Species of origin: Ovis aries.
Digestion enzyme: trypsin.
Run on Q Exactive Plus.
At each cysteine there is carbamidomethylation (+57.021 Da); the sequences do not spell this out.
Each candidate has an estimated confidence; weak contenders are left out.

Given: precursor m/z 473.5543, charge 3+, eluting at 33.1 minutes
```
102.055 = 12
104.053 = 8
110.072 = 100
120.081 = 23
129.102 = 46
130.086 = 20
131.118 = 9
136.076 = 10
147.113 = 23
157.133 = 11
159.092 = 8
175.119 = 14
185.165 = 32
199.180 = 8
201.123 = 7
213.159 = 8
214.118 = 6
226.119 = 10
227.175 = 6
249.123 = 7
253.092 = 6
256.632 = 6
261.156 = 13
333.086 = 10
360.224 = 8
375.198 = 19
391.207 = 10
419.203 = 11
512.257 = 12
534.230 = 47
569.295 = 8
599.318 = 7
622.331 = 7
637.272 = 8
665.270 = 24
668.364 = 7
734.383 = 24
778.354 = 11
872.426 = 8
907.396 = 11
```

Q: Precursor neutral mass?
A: From (m/z − 1.00728) × 3 we get 1417.641 Da.

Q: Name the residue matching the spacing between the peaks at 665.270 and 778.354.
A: Delta = 113.084; match: leucine or isoleucine (L/I) (residue mass 113.084).

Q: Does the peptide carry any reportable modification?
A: Yes, the peptide bears cyclisation to pyroglutamate on the N-terminus.

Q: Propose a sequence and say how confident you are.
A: (pyro)-QGIHDMLEHGGNK
Conf.: almost certain

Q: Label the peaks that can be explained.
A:
m/z 102.055: E immonium
m/z 104.053: M immonium
m/z 110.072: H immonium
m/z 129.102: y1-H2O
m/z 130.086: y1-NH3
m/z 147.113: y1
m/z 253.092: int. HD
m/z 256.632: y5(2+)
m/z 261.156: y2
m/z 375.198: y4
m/z 391.207: a4
m/z 419.203: b4
m/z 512.257: y5
m/z 534.230: b5
m/z 637.272: a6
m/z 665.270: b6
m/z 778.354: b7
m/z 907.396: b8

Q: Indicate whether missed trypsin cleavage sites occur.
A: There are none.

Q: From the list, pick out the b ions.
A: b4, b5, b6, b7 and b8.

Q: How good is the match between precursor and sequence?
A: Taking 473.5542 as the calculated m/z, the error equals +0.2 ppm.